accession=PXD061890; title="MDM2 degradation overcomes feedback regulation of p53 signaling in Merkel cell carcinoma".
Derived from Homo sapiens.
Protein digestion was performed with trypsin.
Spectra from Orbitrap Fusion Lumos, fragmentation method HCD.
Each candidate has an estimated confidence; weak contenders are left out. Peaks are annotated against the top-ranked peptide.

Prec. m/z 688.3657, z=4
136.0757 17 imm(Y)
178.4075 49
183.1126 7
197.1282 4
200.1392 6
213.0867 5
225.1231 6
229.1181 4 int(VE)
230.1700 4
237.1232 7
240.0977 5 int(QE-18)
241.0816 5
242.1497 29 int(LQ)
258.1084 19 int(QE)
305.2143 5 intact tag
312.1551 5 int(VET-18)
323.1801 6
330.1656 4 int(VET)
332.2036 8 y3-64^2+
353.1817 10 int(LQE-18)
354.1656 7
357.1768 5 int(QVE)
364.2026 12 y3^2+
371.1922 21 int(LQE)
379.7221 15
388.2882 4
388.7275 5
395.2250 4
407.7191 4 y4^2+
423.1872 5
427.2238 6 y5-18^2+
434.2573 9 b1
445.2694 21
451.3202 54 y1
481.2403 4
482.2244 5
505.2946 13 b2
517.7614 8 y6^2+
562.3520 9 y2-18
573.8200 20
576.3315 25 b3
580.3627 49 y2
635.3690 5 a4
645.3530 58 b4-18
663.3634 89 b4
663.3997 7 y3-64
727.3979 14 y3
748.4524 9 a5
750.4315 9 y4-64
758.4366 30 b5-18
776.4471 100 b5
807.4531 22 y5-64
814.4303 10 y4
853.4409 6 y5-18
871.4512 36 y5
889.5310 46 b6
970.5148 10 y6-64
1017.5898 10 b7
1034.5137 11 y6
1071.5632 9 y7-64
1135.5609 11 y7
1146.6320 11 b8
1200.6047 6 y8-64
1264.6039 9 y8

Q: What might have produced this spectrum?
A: (tmtpro)-EAASILQELQVETYGSM(ox)EK(tmtpro) [0.99]

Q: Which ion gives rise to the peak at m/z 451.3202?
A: Identity of m/z 451.3202: y1 - the last residue (K), charge 1+.

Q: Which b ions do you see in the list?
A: b1, b2, b3, b4, b5, b6, b7 and b8.